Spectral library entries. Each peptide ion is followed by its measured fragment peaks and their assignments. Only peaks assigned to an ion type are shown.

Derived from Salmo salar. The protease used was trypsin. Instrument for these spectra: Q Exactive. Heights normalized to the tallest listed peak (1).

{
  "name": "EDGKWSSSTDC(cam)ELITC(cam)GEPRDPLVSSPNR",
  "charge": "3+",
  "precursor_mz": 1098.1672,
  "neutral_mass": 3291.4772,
  "peak_mz": [186.123, 227.066, 272.136, 369.188, 386.213, 412.183, 430.192, 560.281, 598.261, 616.272, 619.335, 842.906, 843.408, 869.482, 899.448, 955.997, 956.498, 1092.500, 1100.524, 1158.042, 1208.553, 1252.087, 1295.604, 1423.647],
  "rel": [0.29, 0.03, 0.03, 0.11, 0.03, 0.13, 0.05, 0.05, 0.29, 0.17, 0.31, 0.17, 0.19, 1.00, 0.13, 0.06, 0.14, 0.42, 0.38, 0.12, 0.15, 0.29, 0.37, 0.11],
  "label": ["int GK", "b2-H2O", "y2-NH3", "y3-NH3", "y3", "b4-H2O", "b4", "y5", "b5-H2O", "b5", "y11++", "y15++", "y15++ iso1", "y8", "y16++", "y17++", "y17++ iso1", "precursor-NH3+++", "y19++", "y20++", "y21++", "y22++", "y23++", "y25-NH3++"]
}
Confidence: almost certain

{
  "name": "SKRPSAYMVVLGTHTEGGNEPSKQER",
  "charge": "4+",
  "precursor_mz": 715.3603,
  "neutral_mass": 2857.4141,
  "peak_mz": [175.119, 239.114, 372.703, 397.179, 428.218, 432.217, 461.234, 490.227, 510.769, 542.922, 551.267, 560.302, 580.616, 627.353, 647.346, 666.314, 711.111, 725.837, 734.841, 744.398, 790.420, 804.868, 805.370, 813.877, 861.410, 870.419, 893.459, 921.463, 969.479, 992.532, 993.494, 1020.529, 1091.602, 1101.532, 1119.585, 1230.563, 1331.615],
  "rel": [0.27, 0.16, 0.43, 0.13, 0.14, 0.16, 0.35, 0.06, 0.57, 0.07, 0.07, 0.38, 0.07, 0.05, 0.28, 0.30, 0.26, 0.19, 0.41, 1.00, 0.37, 0.19, 0.21, 0.64, 0.29, 0.60, 0.15, 0.55, 0.14, 0.18, 0.23, 0.45, 0.21, 0.28, 0.23, 0.30, 0.28],
  "label": ["y1", "int TH", "y6++", "int GTHT", "y7-H2O++", "y3", "b8++", "y13+++", "b9++", "y15+++", "y10++", "b10++", "y16+++", "b6", "y5", "y12++", "precursor-NH3++++", "y13-H2O++", "y13++", "y6", "b7", "y15-H2O++", "y15-NH3++", "y15++", "y16-H2O++", "y16++", "a8", "b8", "y18++", "a9", "b19++", "b9", "a10", "y10", "b10", "y11", "y12"]
}
Confidence: almost certain